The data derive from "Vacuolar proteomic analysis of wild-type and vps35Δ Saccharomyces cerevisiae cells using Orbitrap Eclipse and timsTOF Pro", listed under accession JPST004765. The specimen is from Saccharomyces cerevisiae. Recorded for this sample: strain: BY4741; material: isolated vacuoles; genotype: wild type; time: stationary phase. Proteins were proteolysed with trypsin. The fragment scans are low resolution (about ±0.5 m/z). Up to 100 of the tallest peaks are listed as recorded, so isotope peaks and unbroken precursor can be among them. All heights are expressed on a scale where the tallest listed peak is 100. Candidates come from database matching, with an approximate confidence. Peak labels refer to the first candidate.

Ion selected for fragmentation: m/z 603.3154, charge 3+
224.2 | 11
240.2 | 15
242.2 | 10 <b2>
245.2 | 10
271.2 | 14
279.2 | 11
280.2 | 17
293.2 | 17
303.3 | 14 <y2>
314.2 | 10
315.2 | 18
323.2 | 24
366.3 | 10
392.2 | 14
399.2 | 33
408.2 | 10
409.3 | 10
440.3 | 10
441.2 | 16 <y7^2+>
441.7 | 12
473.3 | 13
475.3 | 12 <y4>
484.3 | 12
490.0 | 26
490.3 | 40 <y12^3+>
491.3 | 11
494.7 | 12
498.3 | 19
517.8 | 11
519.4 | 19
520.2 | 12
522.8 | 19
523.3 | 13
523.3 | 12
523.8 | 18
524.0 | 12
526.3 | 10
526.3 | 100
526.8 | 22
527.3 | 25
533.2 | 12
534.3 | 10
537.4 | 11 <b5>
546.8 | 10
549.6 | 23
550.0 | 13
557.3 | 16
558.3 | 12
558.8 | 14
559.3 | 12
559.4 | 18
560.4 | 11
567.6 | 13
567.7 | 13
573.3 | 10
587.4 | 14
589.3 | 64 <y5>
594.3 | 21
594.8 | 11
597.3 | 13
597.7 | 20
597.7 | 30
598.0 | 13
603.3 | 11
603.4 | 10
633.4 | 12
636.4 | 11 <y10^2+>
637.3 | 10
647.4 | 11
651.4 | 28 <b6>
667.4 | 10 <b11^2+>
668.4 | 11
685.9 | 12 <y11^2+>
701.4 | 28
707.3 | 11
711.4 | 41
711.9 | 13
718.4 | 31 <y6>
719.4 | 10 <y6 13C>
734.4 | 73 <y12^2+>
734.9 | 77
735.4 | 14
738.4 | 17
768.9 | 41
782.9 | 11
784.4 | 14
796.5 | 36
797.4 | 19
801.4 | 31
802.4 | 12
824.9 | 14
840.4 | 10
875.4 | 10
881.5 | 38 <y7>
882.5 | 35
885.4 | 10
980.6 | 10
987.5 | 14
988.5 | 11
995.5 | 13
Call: QIVPVNYIYENGDKR
Confidence: 99%
Mods: none | Formula: C81H126N22O25 | Cleavages seen: 10 of 14 | Source protein: Probable oxidoreductase AIM17 (AIM17, P23180) | Position in protein: 302-316 | Precursor neutral mass: 1806.924 Da | Peptide ends: one end was not made by the enzyme | Order not fixed by the main ion series: Q1-I2, Y7-I8, G12-D13, K14-R15